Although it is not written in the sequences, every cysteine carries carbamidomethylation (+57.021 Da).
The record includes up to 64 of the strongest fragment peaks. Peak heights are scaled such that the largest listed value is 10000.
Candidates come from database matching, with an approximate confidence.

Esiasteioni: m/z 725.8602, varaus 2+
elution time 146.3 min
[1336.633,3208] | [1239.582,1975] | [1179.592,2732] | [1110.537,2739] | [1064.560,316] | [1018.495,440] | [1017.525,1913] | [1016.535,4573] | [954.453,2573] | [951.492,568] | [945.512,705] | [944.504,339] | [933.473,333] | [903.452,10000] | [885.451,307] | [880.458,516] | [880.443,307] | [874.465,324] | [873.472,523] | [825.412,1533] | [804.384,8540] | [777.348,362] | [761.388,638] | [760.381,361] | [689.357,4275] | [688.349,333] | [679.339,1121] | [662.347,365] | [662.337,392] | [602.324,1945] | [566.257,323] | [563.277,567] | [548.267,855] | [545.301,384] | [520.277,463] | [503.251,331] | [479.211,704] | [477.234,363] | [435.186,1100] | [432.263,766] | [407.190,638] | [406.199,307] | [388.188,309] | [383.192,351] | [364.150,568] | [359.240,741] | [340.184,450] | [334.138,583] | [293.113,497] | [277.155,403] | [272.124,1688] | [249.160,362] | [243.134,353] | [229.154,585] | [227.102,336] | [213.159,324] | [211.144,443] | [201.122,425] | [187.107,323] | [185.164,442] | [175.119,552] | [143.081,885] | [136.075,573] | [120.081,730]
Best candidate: AAEYLVDSGADIAR (confident)
Precursor error: -2.8 ppm
Backbone bonds with an ion: 10 of 13
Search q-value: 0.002
Neutral mass: 1449.706 Da
Order not fixed by the main ion series: A10-D11, I12-A13
Explained peaks: 175.119 = y1 | 359.240 = y3 | 545.301 = y5 | 602.324 = y6 | 689.357 = y7 | 804.384 = y8 | 903.452 = y9 | 1016.535 = y10 | 1179.592 = y11 | 143.081 = b2 | 272.124 = b3 | 435.186 = b4 | 548.267 = b5 | 407.190 = a4 | 520.277 = a5 | 185.164 = int(LV-CO) | 213.159 = int(LV) | 249.160 = int(YL-CO) | 277.155 = int(YL) | 293.113 = int(EY) | 364.150 = int(AEY) | 388.188 = int(EYL-H2O) | 406.199 = int(EYL) | 477.234 = int(AEYL) | 136.075 = imm(Y)

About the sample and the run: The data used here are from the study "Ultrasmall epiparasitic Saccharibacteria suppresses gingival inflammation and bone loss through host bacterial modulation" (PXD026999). The sample was taken from Schaalia odontolytica. The study asks how association with the ultrasmall epibiont Saccharibacteria (TM7) changes its host bacterium Schaalia odontolytica XH001 and its ability to induce periodontal inflammation. Cell wall proteomes of XH001 cultures with and without the TM7 epibiont (5 biological replicates each) were compared by nanoLC-MS/MS. Conditions of this sample: material: cell wall; medium: brain heart infusion (BHI) broth; time: 24 h growth; extract: mutanolysin-released cell wall proteins. Enzymatic digestion was performed using trypsin. Instrument used: Orbitrap Fusion.